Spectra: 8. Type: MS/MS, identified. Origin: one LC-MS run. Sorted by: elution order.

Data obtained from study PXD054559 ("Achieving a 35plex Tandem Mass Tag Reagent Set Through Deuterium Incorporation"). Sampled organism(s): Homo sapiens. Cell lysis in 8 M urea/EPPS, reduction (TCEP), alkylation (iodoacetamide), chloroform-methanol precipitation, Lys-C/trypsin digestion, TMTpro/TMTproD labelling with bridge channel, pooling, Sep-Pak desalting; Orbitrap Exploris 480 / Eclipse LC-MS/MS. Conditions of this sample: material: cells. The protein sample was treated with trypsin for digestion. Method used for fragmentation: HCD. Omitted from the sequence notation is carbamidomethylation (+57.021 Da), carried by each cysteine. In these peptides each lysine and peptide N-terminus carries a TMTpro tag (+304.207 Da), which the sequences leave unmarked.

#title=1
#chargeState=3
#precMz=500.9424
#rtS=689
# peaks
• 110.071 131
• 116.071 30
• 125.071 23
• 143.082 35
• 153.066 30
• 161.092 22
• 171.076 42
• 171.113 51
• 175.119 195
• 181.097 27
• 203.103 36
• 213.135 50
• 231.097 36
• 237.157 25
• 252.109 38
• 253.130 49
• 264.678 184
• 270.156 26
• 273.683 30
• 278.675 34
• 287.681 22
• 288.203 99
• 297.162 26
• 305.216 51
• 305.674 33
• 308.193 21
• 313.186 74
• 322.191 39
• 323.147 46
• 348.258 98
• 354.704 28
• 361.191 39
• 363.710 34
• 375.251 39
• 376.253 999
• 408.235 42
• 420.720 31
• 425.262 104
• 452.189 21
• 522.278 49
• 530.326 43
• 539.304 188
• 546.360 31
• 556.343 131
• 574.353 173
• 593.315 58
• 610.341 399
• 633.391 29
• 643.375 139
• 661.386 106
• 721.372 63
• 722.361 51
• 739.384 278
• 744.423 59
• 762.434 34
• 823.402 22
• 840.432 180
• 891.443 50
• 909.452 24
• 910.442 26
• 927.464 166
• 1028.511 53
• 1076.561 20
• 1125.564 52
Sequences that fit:
* APTSTEANHIR (99%)
Calculated mass: 1499.8017 Da; Bonds covered: 10 of 10; Neutral mass: 1499.805 Da
Peak annotations:
m/z 376.253: b1
m/z 610.341: y5
m/z 739.384: y6
m/z 175.119: y1
m/z 539.304: y4
m/z 840.432: y7
m/z 574.353: b3
m/z 927.464: y8
m/z 643.375: b4-H2O
m/z 556.343: b3-H2O
m/z 110.071: imm(H)
m/z 661.386: b4
m/z 425.262: y3
m/z 288.203: y2
m/z 348.258: a1
m/z 721.372: y6-H2O
m/z 744.423: b5-H2O
m/z 593.315: y5-NH3
m/z 1028.511: y9
m/z 1125.564: y10
m/z 305.216: intact tag
m/z 722.361: y6-NH3
m/z 213.135: y3++
m/z 522.278: y4-NH3
m/z 323.147: int ANH
m/z 408.235: y3-NH3
m/z 361.191: y6-H2O++
m/z 252.109: int NH
m/z 203.103: int TE-CO
m/z 231.097: int TE
m/z 762.434: b5
m/z 305.674: y5++
m/z 420.720: y7++
m/z 546.360: a3
m/z 633.391: a4
m/z 270.156: y4++
m/z 910.442: y8-NH3
m/z 297.162: y5-NH3++
m/z 909.452: y8-H2O
m/z 823.402: y7-NH3
m/z 452.189: int EANH
m/z 1076.561: b8

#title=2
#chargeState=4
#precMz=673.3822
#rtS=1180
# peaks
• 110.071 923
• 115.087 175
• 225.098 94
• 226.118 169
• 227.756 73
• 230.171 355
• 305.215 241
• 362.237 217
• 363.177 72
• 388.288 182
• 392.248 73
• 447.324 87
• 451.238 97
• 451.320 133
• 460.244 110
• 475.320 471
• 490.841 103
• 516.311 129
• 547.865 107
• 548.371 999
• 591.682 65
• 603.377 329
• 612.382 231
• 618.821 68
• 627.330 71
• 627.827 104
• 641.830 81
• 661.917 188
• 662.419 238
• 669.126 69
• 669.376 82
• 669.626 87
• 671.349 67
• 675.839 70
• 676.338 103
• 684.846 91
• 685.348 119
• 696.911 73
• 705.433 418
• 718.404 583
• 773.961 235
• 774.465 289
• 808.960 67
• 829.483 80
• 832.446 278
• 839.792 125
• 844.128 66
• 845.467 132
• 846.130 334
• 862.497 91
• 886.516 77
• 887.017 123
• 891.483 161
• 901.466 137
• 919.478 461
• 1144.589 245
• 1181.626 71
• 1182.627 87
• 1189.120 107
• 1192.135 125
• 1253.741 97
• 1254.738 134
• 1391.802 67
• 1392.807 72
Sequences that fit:
* GIQDNSPQHSVENKPK (99%)
Calculated mass: 2689.4969 Da; Bonds covered: 14 of 15; Neutral mass: 2689.500 Da
Peak annotations:
m/z 548.371: y2
m/z 110.071: imm(H)
m/z 718.404: b4
m/z 475.320: b2
m/z 919.478: b6
m/z 705.433: y7++
m/z 603.377: b3
m/z 774.465: y8++ isotope
m/z 832.446: b5
m/z 1144.589: b8
m/z 305.215: intact tag
m/z 662.419: y6++ isotope
m/z 773.961: y8++
m/z 612.382: y5++
m/z 362.237: b1
m/z 661.917: y6++
m/z 226.118: int PQ
m/z 891.483: a6
m/z 901.466: b6-H2O
m/z 451.320: y1
m/z 516.311: y8+++
m/z 887.017: y10++ isotope
m/z 685.348: b10++ isotope
m/z 547.865: y4++
m/z 676.338: b10-H2O++ isotope
m/z 490.841: y3++
m/z 225.098: int HS
m/z 684.846: b10++
m/z 669.626: parent-NH3++++ 2nd isotope
m/z 447.324: a2
m/z 669.376: parent-NH3++++ isotope
m/z 829.483: y9-NH3++
m/z 886.516: y10++
m/z 363.177: int PQH
m/z 675.839: b10-H2O++
m/z 669.126: parent-NH3++++

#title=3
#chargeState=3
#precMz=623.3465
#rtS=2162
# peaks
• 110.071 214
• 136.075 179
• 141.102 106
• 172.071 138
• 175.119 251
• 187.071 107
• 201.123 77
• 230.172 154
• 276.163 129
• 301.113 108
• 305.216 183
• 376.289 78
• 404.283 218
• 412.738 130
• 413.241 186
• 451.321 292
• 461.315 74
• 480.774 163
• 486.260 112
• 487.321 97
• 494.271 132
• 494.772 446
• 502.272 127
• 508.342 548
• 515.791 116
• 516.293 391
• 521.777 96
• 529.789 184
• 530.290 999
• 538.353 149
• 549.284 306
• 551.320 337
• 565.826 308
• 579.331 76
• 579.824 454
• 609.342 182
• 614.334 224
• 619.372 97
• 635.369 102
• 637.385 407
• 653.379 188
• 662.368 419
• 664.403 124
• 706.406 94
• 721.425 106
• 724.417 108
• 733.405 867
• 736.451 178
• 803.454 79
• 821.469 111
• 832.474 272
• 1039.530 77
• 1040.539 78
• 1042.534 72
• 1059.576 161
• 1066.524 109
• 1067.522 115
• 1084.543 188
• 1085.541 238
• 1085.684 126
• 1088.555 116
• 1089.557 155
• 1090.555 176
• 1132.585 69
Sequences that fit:
* EDIAVNGEVEGK (99%)
Calculated mass: 1867.0184 Da; Bonds covered: 8 of 11; Neutral mass: 1867.018 Da
Peak annotations:
m/z 733.405: b4
m/z 508.342: y2
m/z 662.368: b3
m/z 637.385: y3
m/z 549.284: b2
m/z 451.321: y1
m/z 832.474: b5
m/z 305.216: intact tag
m/z 736.451: y4
m/z 301.113: int NGE
m/z 619.372: y3-H2O
m/z 1132.585: b8

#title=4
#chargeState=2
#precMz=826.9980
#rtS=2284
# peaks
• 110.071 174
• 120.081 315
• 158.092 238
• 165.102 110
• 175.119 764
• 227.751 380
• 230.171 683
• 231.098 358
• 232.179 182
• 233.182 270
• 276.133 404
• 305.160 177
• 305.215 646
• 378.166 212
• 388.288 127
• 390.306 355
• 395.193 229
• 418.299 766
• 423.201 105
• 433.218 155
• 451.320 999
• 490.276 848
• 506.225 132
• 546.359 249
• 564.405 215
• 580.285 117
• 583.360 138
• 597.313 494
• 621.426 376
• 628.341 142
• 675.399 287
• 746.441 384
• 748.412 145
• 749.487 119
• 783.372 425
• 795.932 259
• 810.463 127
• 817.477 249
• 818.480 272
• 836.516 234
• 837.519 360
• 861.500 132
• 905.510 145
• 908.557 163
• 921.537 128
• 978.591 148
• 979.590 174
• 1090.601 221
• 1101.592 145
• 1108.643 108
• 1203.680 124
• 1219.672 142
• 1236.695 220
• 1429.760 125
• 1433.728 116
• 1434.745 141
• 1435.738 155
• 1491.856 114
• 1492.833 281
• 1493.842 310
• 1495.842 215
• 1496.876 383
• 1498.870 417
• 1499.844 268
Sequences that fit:
* IQEAASQGLK (99%)
Calculated mass: 1651.9754 Da; Bonds covered: 9 of 9; Neutral mass: 1651.981 Da
Peak annotations:
m/z 451.320: y1
m/z 418.299: b1
m/z 305.215: intact tag
m/z 746.441: b4
m/z 621.426: y3
m/z 390.306: a1
m/z 675.399: b3
m/z 818.480: parent-NH3++
m/z 546.359: b2
m/z 817.477: b5
m/z 836.516: y5
m/z 1090.601: y8-NH3
m/z 564.405: y2
m/z 979.590: y7 isotope
m/z 978.591: y7
m/z 749.487: y4

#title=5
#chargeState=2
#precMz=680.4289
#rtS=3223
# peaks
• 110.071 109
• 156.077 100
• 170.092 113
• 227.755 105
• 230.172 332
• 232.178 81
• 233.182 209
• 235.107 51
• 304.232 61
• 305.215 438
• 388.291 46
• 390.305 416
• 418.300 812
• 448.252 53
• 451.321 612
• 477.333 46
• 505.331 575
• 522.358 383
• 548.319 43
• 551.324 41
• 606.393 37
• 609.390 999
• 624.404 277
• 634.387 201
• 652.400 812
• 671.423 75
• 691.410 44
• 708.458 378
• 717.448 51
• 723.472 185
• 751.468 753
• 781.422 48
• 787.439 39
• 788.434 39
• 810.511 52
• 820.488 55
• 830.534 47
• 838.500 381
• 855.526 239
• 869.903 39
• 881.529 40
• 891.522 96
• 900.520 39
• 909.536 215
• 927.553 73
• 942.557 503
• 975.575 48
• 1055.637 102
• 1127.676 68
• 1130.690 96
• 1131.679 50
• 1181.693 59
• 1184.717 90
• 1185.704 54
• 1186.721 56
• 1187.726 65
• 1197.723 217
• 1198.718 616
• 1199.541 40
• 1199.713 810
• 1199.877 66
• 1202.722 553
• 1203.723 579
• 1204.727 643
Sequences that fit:
* LSFVSAK (99%)
Calculated mass: 1358.8419 Da; Bonds covered: 6 of 6; Neutral mass: 1358.843 Da
Peak annotations:
m/z 609.390: y3
m/z 418.300: b1
m/z 652.400: b3
m/z 751.468: b4
m/z 451.321: y1
m/z 505.331: b2
m/z 942.557: y6
m/z 305.215: intact tag
m/z 390.305: a1
m/z 522.358: y2
m/z 838.500: b5
m/z 708.458: y4
m/z 624.404: a3
m/z 855.526: y5
m/z 909.536: b6
m/z 634.387: b3-H2O
m/z 723.472: a4
m/z 891.522: b6-H2O
m/z 671.423: parent-H2O++
m/z 820.488: b5-H2O
m/z 235.107: int SF
m/z 477.333: a2

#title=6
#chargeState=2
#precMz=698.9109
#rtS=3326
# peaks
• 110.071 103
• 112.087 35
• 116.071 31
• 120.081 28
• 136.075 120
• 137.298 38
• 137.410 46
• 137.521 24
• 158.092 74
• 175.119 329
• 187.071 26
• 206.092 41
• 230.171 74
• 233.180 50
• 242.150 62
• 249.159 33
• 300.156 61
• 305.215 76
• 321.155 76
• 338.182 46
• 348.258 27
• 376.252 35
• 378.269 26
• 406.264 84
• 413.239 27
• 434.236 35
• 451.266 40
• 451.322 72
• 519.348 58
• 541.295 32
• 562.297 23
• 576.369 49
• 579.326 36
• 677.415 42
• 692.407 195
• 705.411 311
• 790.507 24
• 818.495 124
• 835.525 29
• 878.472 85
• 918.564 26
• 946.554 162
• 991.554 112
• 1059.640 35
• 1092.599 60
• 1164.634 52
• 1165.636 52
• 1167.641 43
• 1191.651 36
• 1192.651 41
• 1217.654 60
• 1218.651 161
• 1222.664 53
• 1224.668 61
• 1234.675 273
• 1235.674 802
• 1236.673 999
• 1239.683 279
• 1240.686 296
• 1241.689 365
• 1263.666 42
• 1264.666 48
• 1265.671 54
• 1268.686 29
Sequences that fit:
* TLGELQLYR (99%)
Calculated mass: 1395.8047 Da; Bonds covered: 8 of 8; Neutral mass: 1395.807 Da
Peak annotations:
m/z 175.119: y1
m/z 705.411: b4
m/z 692.407: y5
m/z 946.554: b6
m/z 818.495: b5
m/z 136.075: imm(Y)
m/z 991.554: y8
m/z 878.472: y7
m/z 406.264: b1
m/z 321.155: y2-NH3
m/z 305.215: intact tag
m/z 158.092: y1-NH3
m/z 300.156: int LGE
m/z 519.348: b2
m/z 576.369: b3
m/z 338.182: y2
m/z 677.415: a4
m/z 451.266: y3
m/z 579.326: y4
m/z 112.087: imm(R-NH3)
m/z 1059.640: b7
m/z 434.236: y3-NH3
m/z 413.239: int LGEL
m/z 378.269: a1
m/z 918.564: a6
m/z 562.297: y4-NH3

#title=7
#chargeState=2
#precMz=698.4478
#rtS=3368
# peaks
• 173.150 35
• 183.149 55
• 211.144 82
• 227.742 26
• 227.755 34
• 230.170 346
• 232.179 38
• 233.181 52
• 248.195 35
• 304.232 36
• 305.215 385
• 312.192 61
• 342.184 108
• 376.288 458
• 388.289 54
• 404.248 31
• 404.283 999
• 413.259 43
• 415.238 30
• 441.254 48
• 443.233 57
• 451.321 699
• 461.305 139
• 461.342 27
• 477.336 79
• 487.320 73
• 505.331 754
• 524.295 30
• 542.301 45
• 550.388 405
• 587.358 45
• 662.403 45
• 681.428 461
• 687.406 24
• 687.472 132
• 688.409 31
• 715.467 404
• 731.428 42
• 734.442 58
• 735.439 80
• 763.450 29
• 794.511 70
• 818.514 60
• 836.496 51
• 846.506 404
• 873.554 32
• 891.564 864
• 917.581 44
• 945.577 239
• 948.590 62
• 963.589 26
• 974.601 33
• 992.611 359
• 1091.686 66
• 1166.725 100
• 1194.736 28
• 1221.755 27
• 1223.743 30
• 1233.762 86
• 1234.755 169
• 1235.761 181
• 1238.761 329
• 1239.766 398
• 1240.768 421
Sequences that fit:
* VTPLMVK (99%)
Calculated mass: 1394.8816 Da; Bonds covered: 6 of 6; Neutral mass: 1394.881 Da
Peak annotations:
m/z 404.283: b1
m/z 891.564: y5
m/z 505.331: b2
m/z 451.321: y1
m/z 681.428: y3
m/z 376.288: a1
m/z 550.388: y2
m/z 846.506: b5
m/z 715.467: b4
m/z 305.215: intact tag
m/z 992.611: y6
m/z 945.577: b6
m/z 687.472: a4
m/z 342.184: int PLM
m/z 211.144: int PL
m/z 477.336: a2
m/z 487.320: b2-H2O
m/z 794.511: y4
m/z 312.192: int TPL
m/z 818.514: a5
m/z 443.233: int TPLM
m/z 183.149: int PL-CO
m/z 441.254: int PLMV
m/z 917.581: a6
m/z 974.601: y6-H2O

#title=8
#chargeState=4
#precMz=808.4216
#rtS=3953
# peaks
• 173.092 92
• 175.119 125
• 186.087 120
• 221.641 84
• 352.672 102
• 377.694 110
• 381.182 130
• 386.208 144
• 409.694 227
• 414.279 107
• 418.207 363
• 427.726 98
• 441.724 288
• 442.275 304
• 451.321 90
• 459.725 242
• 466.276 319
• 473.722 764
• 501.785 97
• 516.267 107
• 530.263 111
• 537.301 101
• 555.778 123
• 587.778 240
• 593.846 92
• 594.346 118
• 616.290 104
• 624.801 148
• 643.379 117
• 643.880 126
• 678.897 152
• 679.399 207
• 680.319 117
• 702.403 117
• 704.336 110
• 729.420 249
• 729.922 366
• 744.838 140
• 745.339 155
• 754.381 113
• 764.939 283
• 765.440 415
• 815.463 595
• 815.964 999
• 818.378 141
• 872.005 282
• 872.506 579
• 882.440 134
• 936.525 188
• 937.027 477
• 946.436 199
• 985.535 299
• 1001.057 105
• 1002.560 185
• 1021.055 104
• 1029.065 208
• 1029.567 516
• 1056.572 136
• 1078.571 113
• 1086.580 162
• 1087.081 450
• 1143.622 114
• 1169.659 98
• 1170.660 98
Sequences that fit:
* HM(ox)DGGQIDGQEITATAVLAPWPRPPPR (99%)
Calculated mass: 3229.6627 Da; Bonds covered: 20 of 26; Neutral mass: 3229.657 Da
Peak annotations:
m/z 815.964: y15++ isotope
m/z 473.722: b6++
m/z 815.463: y15++
m/z 872.506: y16++ isotope
m/z 765.440: y14++ isotope
m/z 729.922: y13++ isotope
m/z 466.276: y4
m/z 442.275: b1
m/z 985.535: y8-NH3
m/z 764.939: y14++
m/z 872.005: y16++
m/z 729.420: y13++
m/z 587.778: b8++
m/z 409.694: b5++
m/z 1029.065: y19++
m/z 679.399: y12++ isotope
m/z 946.436: b6
m/z 936.525: y17++
m/z 1002.560: y8
m/z 1086.580: y20++
m/z 745.339: b11++ isotope
m/z 678.897: y12++
m/z 818.378: b5
m/z 744.838: b11++
m/z 1056.572: y9-NH3
m/z 882.440: b6-CH4SO
m/z 381.182: b4++
m/z 643.880: y11++ isotope
m/z 175.119: y1
m/z 186.087: int GQ
m/z 594.346: y10++ isotope
m/z 680.319: b10++
m/z 643.379: y11++
m/z 702.403: y6-NH3
m/z 754.381: b5-CH4SO
m/z 530.263: b7++
m/z 704.336: b3
m/z 414.279: a1
m/z 616.290: b9++
m/z 352.672: b3++
m/z 537.301: y9++
m/z 1169.659: y10-NH3
m/z 1170.660: y10-NH3 isotope
m/z 501.785: y8++
m/z 593.846: y10++
m/z 173.092: int TA
m/z 221.641: b1++